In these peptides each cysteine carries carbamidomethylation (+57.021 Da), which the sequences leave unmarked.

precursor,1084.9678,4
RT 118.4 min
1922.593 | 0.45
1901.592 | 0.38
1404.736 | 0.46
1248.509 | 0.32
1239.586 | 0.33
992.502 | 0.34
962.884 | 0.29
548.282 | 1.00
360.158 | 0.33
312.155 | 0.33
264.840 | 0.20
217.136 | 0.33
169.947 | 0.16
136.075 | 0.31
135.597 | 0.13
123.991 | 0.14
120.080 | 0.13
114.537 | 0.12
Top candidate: MLDITFDSFEHDGTTYPVDYATFENDYEDNKDPEFR
Assignment confidence: weak, 60%
Could also be: another sequence or form (weak, 40%)
Measured neutral mass: 4335.842 Da
Assignments: 548.28 -> y4 | 360.16 -> b3 | 217.14 -> a2 | 312.16 -> PVD internal | 120.08 -> Imm-F | 136.08 -> Imm-Y

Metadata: This one is from Staphylococcus aureus. Proteins were digested with trypsin. Instrument of acquisition: Orbitrap Fusion Lumos.